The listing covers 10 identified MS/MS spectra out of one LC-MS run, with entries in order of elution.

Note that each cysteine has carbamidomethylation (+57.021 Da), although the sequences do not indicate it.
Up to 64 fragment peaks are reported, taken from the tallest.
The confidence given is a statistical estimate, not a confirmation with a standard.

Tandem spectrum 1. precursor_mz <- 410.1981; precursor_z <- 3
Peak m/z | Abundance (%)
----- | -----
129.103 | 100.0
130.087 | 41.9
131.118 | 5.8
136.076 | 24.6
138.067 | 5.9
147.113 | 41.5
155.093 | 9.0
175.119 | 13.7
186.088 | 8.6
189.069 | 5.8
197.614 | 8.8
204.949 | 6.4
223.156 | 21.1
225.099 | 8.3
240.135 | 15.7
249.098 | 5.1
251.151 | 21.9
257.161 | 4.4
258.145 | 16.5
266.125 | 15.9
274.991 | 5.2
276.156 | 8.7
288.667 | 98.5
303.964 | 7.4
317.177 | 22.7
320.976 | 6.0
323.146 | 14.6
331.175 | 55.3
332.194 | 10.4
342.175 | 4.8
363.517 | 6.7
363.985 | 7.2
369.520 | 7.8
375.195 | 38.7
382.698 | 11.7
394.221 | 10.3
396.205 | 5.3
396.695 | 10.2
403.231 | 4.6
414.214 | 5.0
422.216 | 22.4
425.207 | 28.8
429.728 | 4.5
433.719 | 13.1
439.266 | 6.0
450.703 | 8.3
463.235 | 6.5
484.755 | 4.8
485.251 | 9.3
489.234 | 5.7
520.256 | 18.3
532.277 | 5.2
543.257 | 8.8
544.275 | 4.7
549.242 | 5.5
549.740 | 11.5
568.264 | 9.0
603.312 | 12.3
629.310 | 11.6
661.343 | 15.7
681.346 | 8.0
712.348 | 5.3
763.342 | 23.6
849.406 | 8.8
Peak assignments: 763.34 y_6, 175.12 y_1, 603.31 y_5, 549.74 y_9-NH3++, 450.70 y_7++, 549.24 y_9-H2O++, 532.28 y_4, 403.23 y_3
Candidates, best first:
- LQSHCAEVER (0.90)
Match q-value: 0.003; Neutral mass: 1227.572 Da

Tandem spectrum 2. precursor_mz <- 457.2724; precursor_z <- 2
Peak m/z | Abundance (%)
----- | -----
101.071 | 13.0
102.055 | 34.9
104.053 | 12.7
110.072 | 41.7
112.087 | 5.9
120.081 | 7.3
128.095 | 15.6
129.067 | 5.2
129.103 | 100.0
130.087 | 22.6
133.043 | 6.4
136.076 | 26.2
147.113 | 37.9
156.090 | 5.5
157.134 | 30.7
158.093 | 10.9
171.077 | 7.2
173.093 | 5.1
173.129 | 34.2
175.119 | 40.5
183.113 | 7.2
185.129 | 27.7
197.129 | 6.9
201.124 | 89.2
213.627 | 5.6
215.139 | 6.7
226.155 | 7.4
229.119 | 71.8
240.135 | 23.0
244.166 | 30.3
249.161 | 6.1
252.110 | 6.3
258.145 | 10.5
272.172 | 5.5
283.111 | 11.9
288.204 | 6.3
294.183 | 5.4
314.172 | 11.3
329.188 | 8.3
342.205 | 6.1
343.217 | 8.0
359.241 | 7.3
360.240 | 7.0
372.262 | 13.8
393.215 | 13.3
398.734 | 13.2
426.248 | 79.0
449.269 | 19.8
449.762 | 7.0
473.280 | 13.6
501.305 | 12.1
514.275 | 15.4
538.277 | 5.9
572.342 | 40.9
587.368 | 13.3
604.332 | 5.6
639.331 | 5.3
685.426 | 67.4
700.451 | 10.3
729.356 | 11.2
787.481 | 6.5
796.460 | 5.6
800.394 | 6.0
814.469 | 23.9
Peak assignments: 129.10 y_1-H2O, 201.12 a_2, 229.12 b_2, 685.43 y_6, 572.34 y_5, 147.11 y_1, 102.06 Imm-E, 244.17 y_2, 814.47 y_7, 130.09 y_1-NH3, 372.26 y_3, 398.73 y_7-H2O++, 501.31 y_4, 314.17 internal ELA, 343.22 y_6++, 226.16 y_2-H2O, 342.21 b_3, 796.46 y_7-H2O
Candidates, best first:
- VELAEKPK (0.99)
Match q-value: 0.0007; Neutral mass: 912.530 Da

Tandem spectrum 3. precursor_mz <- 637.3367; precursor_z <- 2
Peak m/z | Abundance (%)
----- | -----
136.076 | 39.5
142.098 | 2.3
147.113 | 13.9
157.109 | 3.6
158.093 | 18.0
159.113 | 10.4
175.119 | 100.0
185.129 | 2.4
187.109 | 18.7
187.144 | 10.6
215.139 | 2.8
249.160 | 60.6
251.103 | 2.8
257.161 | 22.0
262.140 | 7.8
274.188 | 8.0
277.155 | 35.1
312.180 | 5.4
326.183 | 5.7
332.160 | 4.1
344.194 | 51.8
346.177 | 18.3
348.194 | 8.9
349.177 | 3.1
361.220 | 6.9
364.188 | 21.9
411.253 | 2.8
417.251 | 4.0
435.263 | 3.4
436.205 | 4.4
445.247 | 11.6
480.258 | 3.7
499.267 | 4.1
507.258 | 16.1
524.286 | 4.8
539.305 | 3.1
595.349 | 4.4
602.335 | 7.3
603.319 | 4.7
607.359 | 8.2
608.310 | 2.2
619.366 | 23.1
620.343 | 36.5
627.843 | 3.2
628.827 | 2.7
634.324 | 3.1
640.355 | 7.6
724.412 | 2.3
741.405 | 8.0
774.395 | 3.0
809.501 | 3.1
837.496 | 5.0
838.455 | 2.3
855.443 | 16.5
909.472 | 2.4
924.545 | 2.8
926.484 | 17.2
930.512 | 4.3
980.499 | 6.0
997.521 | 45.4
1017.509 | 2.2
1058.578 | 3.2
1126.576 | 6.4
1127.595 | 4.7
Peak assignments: 175.12 y_1, 249.16 a_2, 997.52 y_9, 136.08 Imm-Y, 277.16 b_2, 158.09 y_1-NH3, 926.48 y_8, 855.44 y_7, 348.19 b_3, 741.41 y_6, 640.36 y_5, 980.50 y_9-NH3, 312.18 y_2, 499.27 y_9++, 157.11 y_1-H2O, 634.32 b_6, 539.31 y_4, 411.25 y_3, 628.83 precursor-NH3++, 185.13 internal IA
Candidates, best first:
- YIAANTTQVHR (0.99)
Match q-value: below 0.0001; Neutral mass: 1272.659 Da

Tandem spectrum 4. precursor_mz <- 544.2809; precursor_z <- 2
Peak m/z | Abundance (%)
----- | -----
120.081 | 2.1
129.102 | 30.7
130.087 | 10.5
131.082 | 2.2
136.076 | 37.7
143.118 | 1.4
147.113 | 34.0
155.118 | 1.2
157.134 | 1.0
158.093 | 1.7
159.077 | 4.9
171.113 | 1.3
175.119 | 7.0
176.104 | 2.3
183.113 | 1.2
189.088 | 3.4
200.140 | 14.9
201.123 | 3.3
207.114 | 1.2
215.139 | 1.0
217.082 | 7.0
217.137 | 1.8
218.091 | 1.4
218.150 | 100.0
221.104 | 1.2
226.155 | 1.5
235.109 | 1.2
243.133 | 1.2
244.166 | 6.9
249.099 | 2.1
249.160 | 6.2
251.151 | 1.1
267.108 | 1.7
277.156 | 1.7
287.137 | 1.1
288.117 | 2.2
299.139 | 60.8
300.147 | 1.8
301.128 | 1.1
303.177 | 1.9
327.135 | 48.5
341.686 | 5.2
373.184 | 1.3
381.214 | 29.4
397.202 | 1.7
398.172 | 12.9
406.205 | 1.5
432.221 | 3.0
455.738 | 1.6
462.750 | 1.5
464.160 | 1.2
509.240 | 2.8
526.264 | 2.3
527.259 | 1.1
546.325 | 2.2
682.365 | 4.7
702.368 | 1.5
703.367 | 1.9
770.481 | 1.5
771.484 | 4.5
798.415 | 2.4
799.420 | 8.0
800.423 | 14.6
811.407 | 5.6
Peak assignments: 136.08 Imm-Y, 175.12 y_1, 249.16 a_2, 811.41 y_7, 341.69 y_6++, 682.37 y_6, 432.22 y_4, 303.18 y_3, 158.09 y_1-NH3, 397.20 y_7-H2O++, 277.16 b_2, 462.75 y_8++
Candidates, best first:
- YLEHLEAGR (0.99)
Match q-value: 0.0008; Neutral mass: 1086.547 Da

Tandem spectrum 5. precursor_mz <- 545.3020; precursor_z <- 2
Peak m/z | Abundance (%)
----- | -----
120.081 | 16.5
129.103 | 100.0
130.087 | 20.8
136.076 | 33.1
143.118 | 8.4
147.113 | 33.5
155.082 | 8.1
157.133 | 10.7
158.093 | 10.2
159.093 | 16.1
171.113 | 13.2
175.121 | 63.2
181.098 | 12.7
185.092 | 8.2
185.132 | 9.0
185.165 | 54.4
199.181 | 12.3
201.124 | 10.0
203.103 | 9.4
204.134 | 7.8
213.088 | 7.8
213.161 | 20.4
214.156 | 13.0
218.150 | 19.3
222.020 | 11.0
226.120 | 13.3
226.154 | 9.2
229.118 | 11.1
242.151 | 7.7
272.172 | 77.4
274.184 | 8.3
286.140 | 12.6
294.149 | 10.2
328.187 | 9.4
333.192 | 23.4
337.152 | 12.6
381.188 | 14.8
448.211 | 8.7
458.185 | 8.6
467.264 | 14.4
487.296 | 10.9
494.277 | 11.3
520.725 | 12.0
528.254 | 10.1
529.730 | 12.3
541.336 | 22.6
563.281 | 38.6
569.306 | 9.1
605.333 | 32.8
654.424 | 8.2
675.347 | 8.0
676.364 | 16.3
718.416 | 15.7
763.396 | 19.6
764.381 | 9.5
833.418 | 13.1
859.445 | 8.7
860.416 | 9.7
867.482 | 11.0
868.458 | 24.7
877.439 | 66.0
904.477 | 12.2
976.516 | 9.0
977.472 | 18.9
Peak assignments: 877.44 y_8, 175.12 y_1, 185.17 a_2, 563.28 y_5, 213.16 b_2, 763.40 y_7, 676.36 y_6, 158.09 y_1-NH3, 860.42 y_8-NH3, 976.52 y_9
Candidates, best first:
- LVNSISATER (0.99)
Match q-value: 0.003; Neutral mass: 1088.589 Da

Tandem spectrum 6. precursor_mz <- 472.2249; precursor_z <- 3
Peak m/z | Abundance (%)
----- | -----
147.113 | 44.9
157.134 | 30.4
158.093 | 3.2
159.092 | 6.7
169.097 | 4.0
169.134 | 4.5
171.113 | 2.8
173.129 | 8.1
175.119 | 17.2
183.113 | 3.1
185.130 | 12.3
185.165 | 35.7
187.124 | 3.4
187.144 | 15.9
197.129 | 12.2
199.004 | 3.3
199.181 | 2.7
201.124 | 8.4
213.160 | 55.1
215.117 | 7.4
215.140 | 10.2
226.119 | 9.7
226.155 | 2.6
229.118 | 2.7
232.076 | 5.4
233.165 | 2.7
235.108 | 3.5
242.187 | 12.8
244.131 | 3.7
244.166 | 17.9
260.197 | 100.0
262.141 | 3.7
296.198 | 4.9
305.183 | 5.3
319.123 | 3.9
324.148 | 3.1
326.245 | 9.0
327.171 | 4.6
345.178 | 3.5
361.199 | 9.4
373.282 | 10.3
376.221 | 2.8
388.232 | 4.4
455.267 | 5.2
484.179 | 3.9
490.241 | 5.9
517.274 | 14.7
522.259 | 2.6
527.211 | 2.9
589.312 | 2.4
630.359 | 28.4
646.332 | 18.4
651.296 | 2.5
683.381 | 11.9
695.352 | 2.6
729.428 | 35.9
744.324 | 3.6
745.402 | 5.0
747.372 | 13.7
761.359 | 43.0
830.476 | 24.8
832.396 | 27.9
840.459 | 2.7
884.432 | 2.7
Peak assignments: 147.11 y_1, 157.13 a_2, 747.37 y_6, 185.13 b_2, 159.09 Imm-W, 262.14 y_2, 244.13 y_2-H2O, 345.18 y_3-CH4SO, 884.43 y_7, 522.26 y_4, 651.30 y_10++
Candidates, best first:
- LACWHPQLM[+15.9949]DK (0.99)
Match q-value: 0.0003; Neutral mass: 1413.653 Da

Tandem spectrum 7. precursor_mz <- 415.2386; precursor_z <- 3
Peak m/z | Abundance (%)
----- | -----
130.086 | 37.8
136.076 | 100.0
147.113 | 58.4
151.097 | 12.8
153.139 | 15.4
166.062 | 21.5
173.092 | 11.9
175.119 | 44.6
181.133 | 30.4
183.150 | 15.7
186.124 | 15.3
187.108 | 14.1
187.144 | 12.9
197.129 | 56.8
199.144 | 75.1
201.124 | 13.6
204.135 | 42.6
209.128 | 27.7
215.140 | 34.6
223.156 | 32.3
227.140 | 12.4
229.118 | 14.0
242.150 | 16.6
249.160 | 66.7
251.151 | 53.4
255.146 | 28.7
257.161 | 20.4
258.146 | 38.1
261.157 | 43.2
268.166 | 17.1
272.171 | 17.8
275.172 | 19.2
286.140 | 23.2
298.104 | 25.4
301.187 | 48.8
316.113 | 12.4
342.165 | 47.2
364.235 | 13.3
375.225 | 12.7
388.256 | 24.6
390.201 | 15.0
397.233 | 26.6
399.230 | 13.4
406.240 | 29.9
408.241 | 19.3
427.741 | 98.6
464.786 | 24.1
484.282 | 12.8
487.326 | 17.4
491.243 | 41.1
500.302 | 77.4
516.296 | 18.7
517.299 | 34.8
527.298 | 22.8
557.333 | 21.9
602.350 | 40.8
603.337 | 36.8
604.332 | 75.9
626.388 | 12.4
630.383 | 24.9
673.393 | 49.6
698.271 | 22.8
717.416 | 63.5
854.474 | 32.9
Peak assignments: 136.08 Imm-Y, 427.74 y_8++, 604.33 y_6, 249.16 a_2, 717.42 y_7, 147.11 y_1, 261.16 y_3, 204.14 y_2, 491.24 y_5, 130.09 y_1-NH3, 854.47 y_8, 255.15 b_4-H2O++, 527.30 b_4, 186.12 y_2-H2O, 390.20 y_4, 187.11 y_2-NH3, 364.24 internal IHI, 484.28 y_9++
Candidates, best first:
- IYIHILTEGGK (0.99)
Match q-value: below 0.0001; Neutral mass: 1242.694 Da

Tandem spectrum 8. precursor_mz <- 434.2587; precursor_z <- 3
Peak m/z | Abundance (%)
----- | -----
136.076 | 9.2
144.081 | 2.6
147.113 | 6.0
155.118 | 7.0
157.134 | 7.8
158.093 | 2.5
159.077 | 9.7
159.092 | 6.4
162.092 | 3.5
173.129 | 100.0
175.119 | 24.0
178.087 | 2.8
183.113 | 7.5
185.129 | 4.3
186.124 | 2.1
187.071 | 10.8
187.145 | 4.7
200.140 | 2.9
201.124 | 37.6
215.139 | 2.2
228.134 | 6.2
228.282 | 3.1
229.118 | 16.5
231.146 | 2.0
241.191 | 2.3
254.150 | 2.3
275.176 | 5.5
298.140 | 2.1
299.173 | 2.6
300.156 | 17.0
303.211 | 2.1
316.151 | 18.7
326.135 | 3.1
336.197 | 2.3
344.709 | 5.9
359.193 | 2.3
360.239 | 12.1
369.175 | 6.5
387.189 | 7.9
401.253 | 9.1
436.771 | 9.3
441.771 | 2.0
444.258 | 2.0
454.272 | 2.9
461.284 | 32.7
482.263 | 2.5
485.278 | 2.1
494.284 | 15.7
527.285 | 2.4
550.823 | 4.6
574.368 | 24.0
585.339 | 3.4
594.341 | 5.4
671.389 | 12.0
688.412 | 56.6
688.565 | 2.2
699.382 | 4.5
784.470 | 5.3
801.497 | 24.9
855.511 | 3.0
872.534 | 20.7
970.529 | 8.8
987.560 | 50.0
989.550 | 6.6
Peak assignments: 173.13 a_2, 688.41 y_6, 987.56 y_9, 201.12 b_2, 461.28 y_4, 801.50 y_7, 175.12 y_1, 574.37 y_5, 872.53 y_8, 316.15 internal SID, 300.16 internal IDA, 229.12 internal ID, 494.28 y_9++, 360.24 y_3, 671.39 y_6-NH3, 187.07 internal DA, 159.08 internal TG, 436.77 y_8++, 401.25 y_7++, 970.53 y_9-NH3, 387.19 internal SIDA, 157.13 internal AL-CO, 183.11 b_2-H2O, 228.13 internal LN, 344.71 y_6++, 594.34 y_11++, 784.47 y_7-NH3, 187.15 internal LT-CO, 550.82 y_10++, 185.13 internal AL, 585.34 y_11-H2O++, 855.51 y_8-NH3, 200.14 internal LN-CO, 299.17 internal ALN, 482.26 b_5-H2O, 158.09 y_1-NH3, 336.20 y_6-NH3++, 215.14 internal LT, 485.28 y_9-H2O++, 298.14 internal SID-H2O, 186.12 internal GK, 444.26 y_4-NH3, 231.15 y_4++
Candidates, best first:
- LSIDALNLTGKR (0.99)
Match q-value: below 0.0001; Neutral mass: 1299.754 Da

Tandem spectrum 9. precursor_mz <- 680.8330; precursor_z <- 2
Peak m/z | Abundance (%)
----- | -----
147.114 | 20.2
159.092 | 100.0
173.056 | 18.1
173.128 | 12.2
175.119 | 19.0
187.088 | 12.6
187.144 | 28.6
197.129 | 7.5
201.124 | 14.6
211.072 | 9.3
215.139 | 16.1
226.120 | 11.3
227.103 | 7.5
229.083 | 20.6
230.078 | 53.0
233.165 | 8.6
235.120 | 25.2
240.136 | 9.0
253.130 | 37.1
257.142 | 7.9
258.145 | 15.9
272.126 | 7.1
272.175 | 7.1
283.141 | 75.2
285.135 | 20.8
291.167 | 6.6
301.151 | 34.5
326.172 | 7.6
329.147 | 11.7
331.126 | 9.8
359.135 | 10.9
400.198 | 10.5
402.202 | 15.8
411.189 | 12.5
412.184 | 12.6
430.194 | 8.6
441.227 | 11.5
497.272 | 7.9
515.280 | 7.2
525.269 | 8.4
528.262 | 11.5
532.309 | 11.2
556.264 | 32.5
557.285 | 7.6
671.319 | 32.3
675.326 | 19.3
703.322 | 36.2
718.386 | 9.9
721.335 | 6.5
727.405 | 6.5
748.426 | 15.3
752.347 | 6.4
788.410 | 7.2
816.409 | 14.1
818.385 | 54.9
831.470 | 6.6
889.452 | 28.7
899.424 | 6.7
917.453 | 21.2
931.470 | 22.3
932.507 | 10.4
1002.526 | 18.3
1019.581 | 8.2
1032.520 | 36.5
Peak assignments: 159.09 Imm-W, 889.45 y_7, 147.11 y_1, 1002.53 y_8, 173.06 b_2, 359.14 b_3
Candidates, best first:
- DGWLDNIDWVK (0.90)
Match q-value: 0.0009; Neutral mass: 1359.651 Da

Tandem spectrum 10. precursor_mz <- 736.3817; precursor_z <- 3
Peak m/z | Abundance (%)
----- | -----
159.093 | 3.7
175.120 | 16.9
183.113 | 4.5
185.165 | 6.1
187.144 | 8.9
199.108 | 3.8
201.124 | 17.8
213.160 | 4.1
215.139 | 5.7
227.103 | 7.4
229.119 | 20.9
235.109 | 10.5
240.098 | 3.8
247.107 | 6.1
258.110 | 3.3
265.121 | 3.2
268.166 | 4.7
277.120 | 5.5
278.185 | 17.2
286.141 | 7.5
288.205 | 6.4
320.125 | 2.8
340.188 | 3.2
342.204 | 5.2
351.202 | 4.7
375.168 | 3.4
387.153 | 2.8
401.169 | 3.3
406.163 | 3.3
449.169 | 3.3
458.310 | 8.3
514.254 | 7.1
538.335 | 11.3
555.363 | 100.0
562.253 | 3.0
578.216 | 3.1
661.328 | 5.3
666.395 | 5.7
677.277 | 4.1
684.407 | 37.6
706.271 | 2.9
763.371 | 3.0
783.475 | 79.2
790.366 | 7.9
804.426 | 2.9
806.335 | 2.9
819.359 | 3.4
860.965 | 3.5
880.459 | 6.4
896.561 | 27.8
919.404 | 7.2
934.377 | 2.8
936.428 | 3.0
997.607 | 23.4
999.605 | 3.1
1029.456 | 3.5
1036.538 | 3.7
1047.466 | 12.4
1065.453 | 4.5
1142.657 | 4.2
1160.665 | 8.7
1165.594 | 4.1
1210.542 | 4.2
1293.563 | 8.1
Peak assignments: 555.36 y_5, 783.48 y_7, 684.41 y_6, 896.56 y_8, 997.61 y_9, 229.12 b_2, 201.12 a_2, 278.19 y_5++, 175.12 y_1, 1047.47 b_9, 538.34 y_5-NH3, 187.14 internal TI-CO, 1160.67 y_10, 458.31 y_4, 1293.56 b_11-H2O, 790.37 b_7, 286.14 internal DIG, 227.10 internal EP, 919.40 b_8, 514.25 b_5, 288.21 y_2, 185.17 internal IV-CO, 247.11 internal YT-H2O, 215.14 internal TI, 666.40 y_6-H2O, 277.12 internal FE, 661.33 b_6, 342.20 b_3, 268.17 internal PGL, 1142.66 y_10-H2O, 213.16 internal IV, 240.10 internal EQ-H2O, 199.11 internal EP-CO, 1029.46 b_9-H2O, 258.11 internal EQ, 401.17 internal DIGD, 449.17 internal GDFE, 406.16 internal FEE, 265.12 internal YT, 387.15 internal EEQ, 320.13 internal GDF
Candidates, best first:
- LDIGDFEEQYTIVEPGLIR (0.99)
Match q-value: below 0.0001; Neutral mass: 2206.123 Da

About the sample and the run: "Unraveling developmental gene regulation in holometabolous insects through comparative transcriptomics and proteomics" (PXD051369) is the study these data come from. The material is from Bombyx mori. Sample conditions: material: whole animal; time: pupa, day 3 post-pupation; stage: pupa. Peptides were generated by digestion with trypsin. Acquisition details: instrument Orbitrap Exploris 480, fragmentation HCD.